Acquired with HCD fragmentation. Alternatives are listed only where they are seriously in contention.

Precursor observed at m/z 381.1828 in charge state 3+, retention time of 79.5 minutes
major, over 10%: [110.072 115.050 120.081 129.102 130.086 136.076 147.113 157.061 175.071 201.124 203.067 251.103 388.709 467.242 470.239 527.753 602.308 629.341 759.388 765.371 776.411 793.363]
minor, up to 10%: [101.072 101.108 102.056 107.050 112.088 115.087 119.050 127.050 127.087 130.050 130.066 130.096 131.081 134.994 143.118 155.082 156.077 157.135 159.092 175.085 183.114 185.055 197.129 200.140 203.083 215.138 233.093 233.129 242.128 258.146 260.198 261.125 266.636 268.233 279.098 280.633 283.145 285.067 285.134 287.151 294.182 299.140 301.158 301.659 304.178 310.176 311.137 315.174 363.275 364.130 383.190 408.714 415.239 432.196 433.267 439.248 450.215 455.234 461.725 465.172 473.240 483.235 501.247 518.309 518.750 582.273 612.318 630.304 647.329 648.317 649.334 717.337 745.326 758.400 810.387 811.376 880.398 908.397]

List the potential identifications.
SDYFRYYK (almost certain, 99%)

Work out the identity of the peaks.
101.108 = Imm-K; 112.088 = Imm-R-NH3; 120.081 = Imm-F; 129.102 = y1-H2O+; 130.086 = y1-NH3+; 136.076 = Imm-Y; 147.113 = y1+; 175.071 = a2+; 185.055 = b2-H2O+; 203.067 = b2+; 251.103 = int(DY-CO); 279.098 = int(DY); 283.145 = int(YF-CO); 304.178 = int(FR); 310.176 = y2+; 311.137 = int(YF); 315.174 = y4++; 388.709 = y5++; 461.725 = y6-NH3++; 467.242 = int(YFR); 470.239 = y6++; 473.240 = y3+; 483.235 = int(RYY); 518.750 = y7-H2O++; 527.753 = y7++; 612.318 = y4-NH3+; 629.341 = y4+; 630.304 = int(YFRY); 759.388 = y5-NH3+; 776.411 = y5+